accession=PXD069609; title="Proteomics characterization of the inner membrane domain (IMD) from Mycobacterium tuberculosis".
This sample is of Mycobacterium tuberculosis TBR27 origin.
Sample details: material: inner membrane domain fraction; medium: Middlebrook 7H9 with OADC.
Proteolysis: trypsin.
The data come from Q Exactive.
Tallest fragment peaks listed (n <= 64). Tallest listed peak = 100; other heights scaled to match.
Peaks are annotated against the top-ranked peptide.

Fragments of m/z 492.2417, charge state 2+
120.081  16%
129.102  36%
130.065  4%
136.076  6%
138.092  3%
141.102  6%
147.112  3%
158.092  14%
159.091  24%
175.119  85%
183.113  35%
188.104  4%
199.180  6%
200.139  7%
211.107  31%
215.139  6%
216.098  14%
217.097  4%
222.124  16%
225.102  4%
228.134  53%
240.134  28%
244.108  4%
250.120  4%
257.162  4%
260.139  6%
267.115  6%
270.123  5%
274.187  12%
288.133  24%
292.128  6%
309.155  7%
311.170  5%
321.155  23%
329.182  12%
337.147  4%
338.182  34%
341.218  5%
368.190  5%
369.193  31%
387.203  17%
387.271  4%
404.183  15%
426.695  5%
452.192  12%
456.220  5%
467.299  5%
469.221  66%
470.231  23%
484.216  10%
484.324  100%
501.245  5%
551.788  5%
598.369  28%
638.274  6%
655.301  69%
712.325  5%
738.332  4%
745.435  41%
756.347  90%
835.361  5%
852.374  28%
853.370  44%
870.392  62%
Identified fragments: 175.119 y1, 338.182 y2, 469.221 y3, 655.301 y4, 756.347 y5, 870.392 y6, 228.134 b2, 329.182 b3, 158.092 y1-NH3, 321.155 y2-NH3, 452.192 y3-NH3, 638.274 y4-NH3, 738.332 y5-H2O, 852.374 y6-H2O, 853.370 y6-NH3, 426.695 y6-H2O++, 211.107 b2-NH3, 311.170 b3-H2O, 200.139 a2, 188.104 NT-CO internal, 216.098 NT internal, 260.139 TW-CO internal, 270.123 TW-H2O internal, 288.133 TW internal, 136.076 Y immonium, 159.091 W immonium, 217.097 NT internal isotope, 470.231 y3 isotope
Best hit: INTWMYR
Probability: 0.99
Lower-ranked matches: none close
Modified residues: none
Matched intensity: 60%
Bonds covered: 6 of 6
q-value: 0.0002
Protein match: Deazaflavin-dependent nitroreductase (ddn, P9WP15)
Location: 24-30
Observed mass: 982.469 Da